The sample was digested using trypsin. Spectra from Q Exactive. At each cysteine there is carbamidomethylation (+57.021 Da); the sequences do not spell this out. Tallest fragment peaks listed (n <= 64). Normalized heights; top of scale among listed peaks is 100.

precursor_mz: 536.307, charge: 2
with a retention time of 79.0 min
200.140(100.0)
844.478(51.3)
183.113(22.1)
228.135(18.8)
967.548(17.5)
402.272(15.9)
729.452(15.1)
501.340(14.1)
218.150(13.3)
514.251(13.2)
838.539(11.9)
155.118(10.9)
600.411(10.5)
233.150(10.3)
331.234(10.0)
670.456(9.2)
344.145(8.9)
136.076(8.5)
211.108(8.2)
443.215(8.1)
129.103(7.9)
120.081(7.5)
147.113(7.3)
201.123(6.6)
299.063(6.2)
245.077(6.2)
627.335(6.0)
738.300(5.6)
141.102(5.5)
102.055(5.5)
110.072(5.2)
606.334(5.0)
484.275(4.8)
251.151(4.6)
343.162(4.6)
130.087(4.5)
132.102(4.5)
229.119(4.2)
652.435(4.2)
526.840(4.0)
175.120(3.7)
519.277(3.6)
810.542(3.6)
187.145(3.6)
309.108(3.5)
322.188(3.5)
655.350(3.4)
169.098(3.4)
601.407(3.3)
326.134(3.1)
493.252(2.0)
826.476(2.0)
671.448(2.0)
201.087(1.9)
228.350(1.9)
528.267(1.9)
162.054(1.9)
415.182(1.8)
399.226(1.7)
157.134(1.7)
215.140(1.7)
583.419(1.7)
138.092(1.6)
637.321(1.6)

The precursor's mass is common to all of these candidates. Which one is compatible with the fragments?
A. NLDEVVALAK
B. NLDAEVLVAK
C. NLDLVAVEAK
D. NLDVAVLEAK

Option A.

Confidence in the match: 99%
Peak identities: {"102.055": "imm(E)", "129.103": "y(1)-H2O", "130.087": "y(1)-NH3", "147.113": "y(1)", "200.140": "a(2)", "201.123": "y(2)-NH3", "211.108": "b(2)-NH3", "218.150": "y(2)", "228.135": "b(2)", "229.119": "int(LD)", "245.077": "int(DE)", "326.134": "b(3)-NH3", "331.234": "y(3)", "343.162": "b(3)", "344.145": "int(DEV)", "399.226": "int(EVVA)", "402.272": "y(4)", "443.215": "int(DEVV)", "501.340": "y(5)", "600.411": "y(6)", "729.452": "y(7)", "826.476": "y(8)-H2O", "844.478": "y(8)"}